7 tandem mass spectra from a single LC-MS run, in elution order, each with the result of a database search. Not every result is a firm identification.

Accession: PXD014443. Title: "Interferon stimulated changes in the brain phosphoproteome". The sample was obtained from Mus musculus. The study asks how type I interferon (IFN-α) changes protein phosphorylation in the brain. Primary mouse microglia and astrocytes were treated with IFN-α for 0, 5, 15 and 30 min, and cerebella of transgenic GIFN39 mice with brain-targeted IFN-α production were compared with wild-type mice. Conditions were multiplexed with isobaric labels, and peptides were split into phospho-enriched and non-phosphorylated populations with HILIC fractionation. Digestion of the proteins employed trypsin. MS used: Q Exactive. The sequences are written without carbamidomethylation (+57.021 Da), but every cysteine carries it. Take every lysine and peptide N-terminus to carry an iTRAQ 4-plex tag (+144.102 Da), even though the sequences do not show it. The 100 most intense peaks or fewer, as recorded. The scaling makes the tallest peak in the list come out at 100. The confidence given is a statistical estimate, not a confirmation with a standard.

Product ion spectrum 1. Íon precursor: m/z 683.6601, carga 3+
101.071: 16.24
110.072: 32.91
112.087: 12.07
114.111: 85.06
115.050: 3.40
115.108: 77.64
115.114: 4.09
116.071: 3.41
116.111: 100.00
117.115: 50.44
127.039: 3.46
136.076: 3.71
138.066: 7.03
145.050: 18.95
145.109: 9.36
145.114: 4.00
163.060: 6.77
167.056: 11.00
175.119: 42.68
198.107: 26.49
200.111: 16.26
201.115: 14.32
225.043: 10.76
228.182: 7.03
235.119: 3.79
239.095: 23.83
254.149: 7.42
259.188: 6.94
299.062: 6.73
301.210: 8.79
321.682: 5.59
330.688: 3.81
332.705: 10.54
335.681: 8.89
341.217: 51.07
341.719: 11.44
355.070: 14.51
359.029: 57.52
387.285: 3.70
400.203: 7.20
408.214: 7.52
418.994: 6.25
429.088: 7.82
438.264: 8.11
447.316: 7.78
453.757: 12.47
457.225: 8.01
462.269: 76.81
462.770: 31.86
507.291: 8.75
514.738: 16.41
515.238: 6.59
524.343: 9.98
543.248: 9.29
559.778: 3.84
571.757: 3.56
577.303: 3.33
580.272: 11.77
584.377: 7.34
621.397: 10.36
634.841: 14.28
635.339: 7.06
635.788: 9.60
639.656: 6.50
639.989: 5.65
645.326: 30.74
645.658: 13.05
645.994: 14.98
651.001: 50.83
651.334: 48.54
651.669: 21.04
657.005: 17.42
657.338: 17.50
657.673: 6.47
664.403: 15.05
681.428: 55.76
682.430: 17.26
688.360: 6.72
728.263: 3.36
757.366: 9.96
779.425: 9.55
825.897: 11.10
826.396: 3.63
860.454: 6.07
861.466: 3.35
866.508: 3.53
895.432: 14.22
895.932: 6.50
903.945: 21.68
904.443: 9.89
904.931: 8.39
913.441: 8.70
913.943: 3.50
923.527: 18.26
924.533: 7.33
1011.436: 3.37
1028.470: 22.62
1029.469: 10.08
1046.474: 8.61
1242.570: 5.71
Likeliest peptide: RHS[Phospho]YENDGGQPHKR (99%)
Formula: C77[13C]6H130N29[15N]2O28P
Residues the ladder does not order: H2-D7, G9-Q10
Annotation:
175.119: y1 +R
447.316: y2 +K
584.377: y3 +H
681.428: y4 +P
341.217: y4++
866.508: y6 +GQ
923.527: y7 +G
462.269: y7++
301.210: b1 +R
664.403: y4-NH3
332.705: y4-NH3++
453.757: y7-NH3++
757.366: y12-H3PO4++
825.897: y13-H3PO4++
507.291: b3-H3PO4
254.149: b3-H3PO4++
335.681: b4-H3PO4++
400.203: b5-H3PO4++
913.441: b6-H3PO4
457.225: b6-H3PO4++
1028.470: b7-H3PO4
514.738: b7-H3PO4++
543.248: b8-H3PO4++
571.757: b9-H3PO4++
635.788: b10-H3PO4++
651.001: p-H3PO4+++
115.050: internal GG
235.119: internal PH
101.071: imm(Q)
110.072: imm(H)
112.087: imm(R-NH3)
136.076: imm(Y)
145.109: intact tag
114.111: tag reporter
115.108: tag reporter
115.114: tag reporter
116.111: tag reporter
117.115: tag reporter
341.719: y4++ isotope
462.770: y7++ isotope
515.238: b7-H3PO4++ isotope
651.334: p-H3PO4+++ isotope
651.669: p-H3PO4+++ 2nd isotope
682.430: y4 isotope
826.396: y13-H3PO4++ isotope
924.533: y7 isotope
1029.469: b7-H3PO4 isotope

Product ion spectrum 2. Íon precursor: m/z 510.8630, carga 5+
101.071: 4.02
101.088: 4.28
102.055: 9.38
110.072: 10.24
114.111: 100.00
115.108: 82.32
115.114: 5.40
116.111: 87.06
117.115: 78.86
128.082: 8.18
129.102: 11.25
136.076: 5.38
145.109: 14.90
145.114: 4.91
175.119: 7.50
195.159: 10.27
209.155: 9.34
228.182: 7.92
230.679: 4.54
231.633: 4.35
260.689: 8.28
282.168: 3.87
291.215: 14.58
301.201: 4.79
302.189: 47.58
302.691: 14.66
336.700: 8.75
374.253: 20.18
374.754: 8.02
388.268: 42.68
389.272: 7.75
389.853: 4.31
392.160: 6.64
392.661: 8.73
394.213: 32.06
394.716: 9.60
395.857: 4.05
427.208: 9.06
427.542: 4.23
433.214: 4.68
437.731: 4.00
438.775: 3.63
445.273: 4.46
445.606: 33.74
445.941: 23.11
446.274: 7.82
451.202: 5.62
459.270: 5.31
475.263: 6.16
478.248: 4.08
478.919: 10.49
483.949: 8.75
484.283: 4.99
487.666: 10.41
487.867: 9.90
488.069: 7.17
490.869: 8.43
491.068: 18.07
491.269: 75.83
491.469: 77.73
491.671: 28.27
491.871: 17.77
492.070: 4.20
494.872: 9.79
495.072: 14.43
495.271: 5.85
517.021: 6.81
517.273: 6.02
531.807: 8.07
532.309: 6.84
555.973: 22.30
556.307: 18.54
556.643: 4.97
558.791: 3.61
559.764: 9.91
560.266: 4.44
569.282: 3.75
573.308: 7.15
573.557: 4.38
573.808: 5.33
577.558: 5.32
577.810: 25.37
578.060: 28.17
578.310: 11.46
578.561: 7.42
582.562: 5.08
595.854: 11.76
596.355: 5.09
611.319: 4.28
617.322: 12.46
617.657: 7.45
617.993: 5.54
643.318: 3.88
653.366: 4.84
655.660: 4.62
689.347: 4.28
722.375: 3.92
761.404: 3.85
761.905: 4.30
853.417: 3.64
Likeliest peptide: KADS[Phospho]DSEDKGEESKPK (98%)
Formula: C90[13C]15H177N25[15N]5O40P
Residues the ladder does not order: A2-D3, S4-D5, S6-E7, G10-E11, S13-K14
Annotation:
291.215: y1 +K
388.268: y2 +P
374.253: y4++ +SK
438.775: y5++ +E
531.807: y7++ +GE
445.606: y8+++ +K
483.949: y9+++ +D
555.973: y11+++ +SE
209.155: b1++ +K
302.189: b3++ +AD
336.700: b4-H3PO4++
394.213: b5-H3PO4++
437.731: b6-H3PO4++
559.764: b8-H3PO4++
853.417: b12-H3PO4++
491.269: p-H3PO4^5
459.270: internal KGE
517.273: internal EDK
102.055: imm(E)
145.109: intact tag
114.111: tag reporter
115.108: tag reporter
115.114: tag reporter
116.111: tag reporter
117.115: tag reporter
302.691: b3++ isotope
374.754: y4++ isotope
389.272: y2 isotope
394.716: b5-H3PO4++ isotope
445.941: y8+++ isotope
446.274: y8+++ 2nd isotope
484.283: y9+++ isotope
491.469: p-H3PO4^5 isotope
491.671: p-H3PO4^5 2nd isotope
491.871: p-H3PO4^5 3rd isotope
532.309: y7++ isotope
556.307: y11+++ isotope
556.643: y11+++ 2nd isotope
560.266: b8-H3PO4++ isotope

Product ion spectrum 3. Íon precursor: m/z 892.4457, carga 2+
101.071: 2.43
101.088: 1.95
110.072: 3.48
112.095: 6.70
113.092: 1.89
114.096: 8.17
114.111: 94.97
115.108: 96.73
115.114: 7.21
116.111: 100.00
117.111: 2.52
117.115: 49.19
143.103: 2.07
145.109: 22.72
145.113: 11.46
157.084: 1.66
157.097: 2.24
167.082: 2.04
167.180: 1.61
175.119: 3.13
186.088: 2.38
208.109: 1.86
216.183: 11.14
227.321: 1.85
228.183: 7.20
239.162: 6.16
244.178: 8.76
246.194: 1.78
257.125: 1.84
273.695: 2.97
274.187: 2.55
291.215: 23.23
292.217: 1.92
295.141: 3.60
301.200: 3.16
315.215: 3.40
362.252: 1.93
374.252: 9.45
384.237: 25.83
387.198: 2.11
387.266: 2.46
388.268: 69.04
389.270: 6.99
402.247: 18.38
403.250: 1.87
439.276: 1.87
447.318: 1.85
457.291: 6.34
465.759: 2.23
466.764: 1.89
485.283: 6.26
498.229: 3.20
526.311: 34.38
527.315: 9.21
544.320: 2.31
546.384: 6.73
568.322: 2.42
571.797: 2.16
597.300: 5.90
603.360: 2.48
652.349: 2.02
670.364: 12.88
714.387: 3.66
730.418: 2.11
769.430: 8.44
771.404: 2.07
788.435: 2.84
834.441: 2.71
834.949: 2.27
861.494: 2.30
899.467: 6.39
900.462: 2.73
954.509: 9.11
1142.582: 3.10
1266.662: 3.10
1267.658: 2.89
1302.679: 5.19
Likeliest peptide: VASPSQGQVGSSS[Phospho]PK (95%)
Formula: C66[13C]6H123N20[15N]2O28P
Residues the ladder does not order: P4-Q6, V9-S11, S12-S13
Annotation:
291.215: y1 +K
388.268: y2 +P
244.178: b1 +V
315.215: b2 +A
402.247: b3 +S
714.387: b6 +PSQ
771.404: b7 +G
899.467: b8 +Q
1142.582: b11 +VGS
274.187: y1-NH3
457.291: y3-H3PO4
544.320: y4-H3PO4
498.229: y8-H2O++
384.237: b3-H2O
568.322: b5-H2O
216.183: a1
374.252: a3
157.097: internal VG
186.088: internal QG
597.300: internal PSQGQV
101.071: imm(Q)
145.109: intact tag
114.111: tag reporter
115.108: tag reporter
115.114: tag reporter
116.111: tag reporter
117.111: tag reporter
117.115: tag reporter
292.217: y1 isotope
389.270: y2 isotope
403.250: b3 isotope

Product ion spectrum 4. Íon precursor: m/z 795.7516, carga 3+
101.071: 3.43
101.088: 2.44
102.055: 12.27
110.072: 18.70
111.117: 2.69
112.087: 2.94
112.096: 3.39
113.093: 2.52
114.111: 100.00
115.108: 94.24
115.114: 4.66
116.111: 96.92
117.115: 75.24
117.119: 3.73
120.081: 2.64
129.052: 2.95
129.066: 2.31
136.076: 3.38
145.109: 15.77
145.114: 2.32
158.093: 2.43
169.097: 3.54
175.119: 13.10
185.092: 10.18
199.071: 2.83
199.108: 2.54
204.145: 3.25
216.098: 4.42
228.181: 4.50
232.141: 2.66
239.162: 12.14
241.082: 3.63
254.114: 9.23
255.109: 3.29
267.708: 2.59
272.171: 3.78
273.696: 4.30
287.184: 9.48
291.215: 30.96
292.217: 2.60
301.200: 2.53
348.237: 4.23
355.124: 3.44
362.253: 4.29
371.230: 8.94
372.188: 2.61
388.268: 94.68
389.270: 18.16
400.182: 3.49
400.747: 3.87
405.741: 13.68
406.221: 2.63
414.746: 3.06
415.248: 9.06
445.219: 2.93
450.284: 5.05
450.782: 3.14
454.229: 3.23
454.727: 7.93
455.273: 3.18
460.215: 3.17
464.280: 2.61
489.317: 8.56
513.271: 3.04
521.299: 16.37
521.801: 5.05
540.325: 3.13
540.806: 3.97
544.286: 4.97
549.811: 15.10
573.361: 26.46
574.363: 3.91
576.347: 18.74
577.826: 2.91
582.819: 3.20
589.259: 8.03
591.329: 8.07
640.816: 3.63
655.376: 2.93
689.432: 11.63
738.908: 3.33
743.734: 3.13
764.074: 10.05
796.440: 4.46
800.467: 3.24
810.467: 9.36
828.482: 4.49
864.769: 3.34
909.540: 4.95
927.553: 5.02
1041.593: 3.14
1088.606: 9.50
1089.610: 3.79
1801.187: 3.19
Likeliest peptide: SKS[Phospho]PASVNGTPSSQLSTPK (95%)
Formula: C90[13C]9H170N26[15N]3O36P
Residues the ladder does not order: K2-V7, N8-T10, P11-Q14
Annotation:
291.215: y1 +K
388.268: y2 +P
489.317: y3 +T
576.347: y4 +S
689.432: y5 +L
1088.606: y9
232.141: b1 +S
513.271: b7++
800.467: y6-NH3
573.361: b3-H3PO4
287.184: b3-H3PO4++
371.230: b5-H3PO4++
828.482: b6-H3PO4
414.746: b6-H3PO4++
454.727: b6-H2O++
927.553: b7-H3PO4
464.280: b7-H3PO4++
1041.593: b8-H3PO4
521.299: b8-H3PO4++
549.811: b9-H3PO4++
640.816: b10-NH3++
204.145: a1
169.097: internal PA
185.092: internal PS
199.108: internal TP
216.098: internal SQ
372.188: internal ASVN
400.182: internal PSSQ
101.071: imm(Q)
145.109: intact tag
114.111: tag reporter
115.108: tag reporter
115.114: tag reporter
116.111: tag reporter
117.115: tag reporter
117.119: tag reporter
292.217: y1 isotope
389.270: y2 isotope
521.801: b8-H3PO4++ isotope
574.363: b3-H3PO4 isotope
1089.610: y9 isotope

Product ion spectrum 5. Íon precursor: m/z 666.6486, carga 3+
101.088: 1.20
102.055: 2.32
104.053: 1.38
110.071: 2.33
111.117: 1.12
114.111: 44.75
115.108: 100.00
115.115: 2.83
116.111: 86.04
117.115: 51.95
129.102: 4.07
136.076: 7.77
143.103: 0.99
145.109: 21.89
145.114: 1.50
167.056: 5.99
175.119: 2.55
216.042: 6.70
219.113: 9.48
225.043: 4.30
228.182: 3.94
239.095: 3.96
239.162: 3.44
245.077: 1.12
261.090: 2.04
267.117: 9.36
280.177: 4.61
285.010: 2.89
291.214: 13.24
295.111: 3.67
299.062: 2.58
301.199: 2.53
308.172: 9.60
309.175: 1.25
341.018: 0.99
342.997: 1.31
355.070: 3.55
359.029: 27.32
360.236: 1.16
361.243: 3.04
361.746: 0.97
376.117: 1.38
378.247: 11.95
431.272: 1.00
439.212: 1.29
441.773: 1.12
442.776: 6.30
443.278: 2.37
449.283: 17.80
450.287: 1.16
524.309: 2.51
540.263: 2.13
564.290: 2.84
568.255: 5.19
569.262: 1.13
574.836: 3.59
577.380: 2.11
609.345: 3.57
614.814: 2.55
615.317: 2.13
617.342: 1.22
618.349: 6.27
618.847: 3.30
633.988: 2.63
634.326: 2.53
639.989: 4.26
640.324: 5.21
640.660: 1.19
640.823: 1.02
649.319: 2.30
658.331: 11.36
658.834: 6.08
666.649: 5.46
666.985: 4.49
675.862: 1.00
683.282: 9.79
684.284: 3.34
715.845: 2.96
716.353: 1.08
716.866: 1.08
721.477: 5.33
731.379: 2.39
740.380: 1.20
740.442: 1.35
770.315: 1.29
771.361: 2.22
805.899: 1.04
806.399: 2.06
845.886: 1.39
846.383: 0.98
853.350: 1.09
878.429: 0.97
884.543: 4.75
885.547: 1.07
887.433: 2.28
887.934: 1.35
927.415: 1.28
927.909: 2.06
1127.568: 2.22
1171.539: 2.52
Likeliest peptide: YMEDST[Phospho]YYKASK (75%); alternatively YMEDSTY[Phospho]YKASK (25%)
Annotation for the first candidate:
291.214: y1 +K
378.247: y2 +S
449.283: y3 +A
721.477: y4 +K
361.243: y4++
884.543: y5 +Y
442.776: y5++
524.309: y6++ +Y
614.814: y7++ +T[Phospho]
658.331: y8++ +S
715.845: y9++ +D
845.886: y11++ +ME
308.172: b1 +Y
439.212: b2 +M
568.255: b3 +E
683.282: b4 +D
770.315: b5 +S
360.236: y2-H2O
431.272: y3-H2O
609.345: y8-H3PO4++
649.319: y8-H2O++
731.379: y10-H3PO4++
771.361: y10-H2O++
853.350: b6-H3PO4
280.177: a1
540.263: a3
633.988: p-H3PO4+++
666.649: p+++
245.077: internal ED
261.090: internal ME
376.117: internal MED
102.055: imm(E)
104.053: imm(M)
136.076: imm(Y)
145.109: intact tag
114.111: tag reporter
115.108: tag reporter
115.115: tag reporter
116.111: tag reporter
117.115: tag reporter
309.175: b1 isotope
361.746: y4++ isotope
443.278: y5++ isotope
450.287: y3 isotope
569.262: b3 isotope
615.317: y7++ isotope
634.326: p-H3PO4+++ isotope
658.834: y8++ isotope
666.985: p+++ isotope
684.284: b4 isotope
716.353: y9++ isotope
846.383: y11++ isotope
885.547: y5 isotope

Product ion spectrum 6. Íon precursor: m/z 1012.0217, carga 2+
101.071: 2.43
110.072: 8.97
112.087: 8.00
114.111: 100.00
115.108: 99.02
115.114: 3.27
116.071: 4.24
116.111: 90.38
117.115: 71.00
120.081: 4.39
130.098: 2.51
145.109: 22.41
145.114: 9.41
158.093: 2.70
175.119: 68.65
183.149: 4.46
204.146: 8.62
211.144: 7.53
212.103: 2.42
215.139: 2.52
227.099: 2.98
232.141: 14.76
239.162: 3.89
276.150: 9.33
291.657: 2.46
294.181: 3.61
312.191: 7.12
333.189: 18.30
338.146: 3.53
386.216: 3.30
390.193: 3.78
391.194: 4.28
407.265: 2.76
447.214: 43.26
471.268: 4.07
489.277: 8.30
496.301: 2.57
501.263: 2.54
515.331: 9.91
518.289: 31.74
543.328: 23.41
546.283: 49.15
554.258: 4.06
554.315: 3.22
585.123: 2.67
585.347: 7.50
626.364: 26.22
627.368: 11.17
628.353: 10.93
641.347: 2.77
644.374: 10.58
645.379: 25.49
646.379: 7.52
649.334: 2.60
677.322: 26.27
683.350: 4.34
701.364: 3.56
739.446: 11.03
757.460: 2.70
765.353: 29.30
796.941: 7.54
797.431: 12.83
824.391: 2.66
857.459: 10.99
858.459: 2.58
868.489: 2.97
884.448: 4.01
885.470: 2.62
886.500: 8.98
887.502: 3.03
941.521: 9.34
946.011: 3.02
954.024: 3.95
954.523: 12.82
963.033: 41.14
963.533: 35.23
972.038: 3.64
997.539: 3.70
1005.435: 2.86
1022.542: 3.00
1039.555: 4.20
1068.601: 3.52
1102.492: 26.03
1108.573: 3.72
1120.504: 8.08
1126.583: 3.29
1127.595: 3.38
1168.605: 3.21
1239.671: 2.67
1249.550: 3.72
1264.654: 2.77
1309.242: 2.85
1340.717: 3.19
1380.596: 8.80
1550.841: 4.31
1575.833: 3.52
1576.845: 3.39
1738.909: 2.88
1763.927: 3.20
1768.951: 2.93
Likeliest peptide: STPLTLEIS[Phospho]PDNSLRR (99%)
Formula: C80[13C]3H144N24[15N]O31P
Residues the ladder does not order: P3-L4, I8-S9, P10-D11, N12-R15
Annotation:
175.119: y1 +R
645.379: y5
857.459: y7 +PD
232.141: b1 +S
333.189: b2 +T
543.328: b4 +PL
644.374: b5 +T
757.460: b6 +L
886.500: b7 +E
158.093: y1-NH3
628.353: y5-NH3
1039.555: y9-H3PO4
1168.605: y10-H3PO4
1249.550: y10-NH3
641.347: y11-H3PO4++
796.941: y14-H3PO4++
626.364: b5-H2O
739.446: b6-H2O
868.489: b7-H2O
1068.601: b9-H3PO4
204.146: a1
515.331: a4
963.033: p-H3PO4++
294.181: internal TPL-H2O
312.191: internal TPL
471.268: internal NSLR
554.315: internal PLTLE
683.350: internal PDNSLR
112.087: imm(R-NH3)
145.109: intact tag
114.111: tag reporter
115.108: tag reporter
115.114: tag reporter
116.111: tag reporter
117.115: tag reporter
627.368: b5-H2O isotope
646.379: y5 isotope
858.459: y7 isotope
887.502: b7 isotope
963.533: p-H3PO4++ isotope

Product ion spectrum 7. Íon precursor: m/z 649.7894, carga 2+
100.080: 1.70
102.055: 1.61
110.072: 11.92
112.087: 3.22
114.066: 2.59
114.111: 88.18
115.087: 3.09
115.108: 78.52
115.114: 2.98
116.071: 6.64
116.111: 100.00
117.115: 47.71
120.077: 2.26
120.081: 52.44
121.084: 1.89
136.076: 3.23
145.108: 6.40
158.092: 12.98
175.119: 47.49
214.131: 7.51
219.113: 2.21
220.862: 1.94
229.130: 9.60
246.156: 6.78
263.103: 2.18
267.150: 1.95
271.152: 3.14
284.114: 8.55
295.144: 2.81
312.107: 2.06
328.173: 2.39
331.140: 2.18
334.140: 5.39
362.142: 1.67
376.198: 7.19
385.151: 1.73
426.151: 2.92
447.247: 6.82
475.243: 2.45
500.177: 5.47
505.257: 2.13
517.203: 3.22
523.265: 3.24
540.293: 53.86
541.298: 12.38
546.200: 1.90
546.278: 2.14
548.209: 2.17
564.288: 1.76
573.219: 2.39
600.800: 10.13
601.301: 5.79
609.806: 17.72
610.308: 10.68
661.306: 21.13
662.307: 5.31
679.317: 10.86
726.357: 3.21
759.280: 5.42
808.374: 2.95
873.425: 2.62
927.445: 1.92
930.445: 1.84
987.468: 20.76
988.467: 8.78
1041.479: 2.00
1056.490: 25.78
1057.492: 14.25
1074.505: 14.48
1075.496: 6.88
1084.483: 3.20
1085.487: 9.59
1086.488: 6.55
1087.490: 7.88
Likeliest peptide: S[Phospho]GGFADFFAR (99%)
Formula: C54[13C]3H80N14[15N]O18P
Residues the ladder does not order: A5-D6
Annotation:
175.119: y1 +R
246.156: y2 +A
540.293: y4 +FF
726.357: y6 +AD
873.425: y7 +F
930.445: y8 +G
987.468: y9 +G
312.107: b1 +S[Phospho]
426.151: b3 +GG
573.219: b4 +F
759.280: b6 +AD
158.092: y1-NH3
229.130: y2-NH3
376.198: y3-NH3
523.265: y4-NH3
271.152: b2-H3PO4
328.173: b3-H3PO4
475.243: b4-H3PO4
546.278: b5-H3PO4
661.306: b6-H3PO4
808.374: b7-H3PO4
284.114: a1
600.800: p-H3PO4++
219.113: internal FA
263.103: internal DF
267.150: internal FF-CO
295.144: internal FF
334.140: internal FAD
112.087: imm(R-NH3)
120.081: imm(F)
145.108: intact tag
114.111: tag reporter
115.108: tag reporter
115.114: tag reporter
116.111: tag reporter
117.115: tag reporter
121.084: imm(F) isotope
541.298: y4 isotope
601.301: p-H3PO4++ isotope
662.307: b6-H3PO4 isotope
988.467: y9 isotope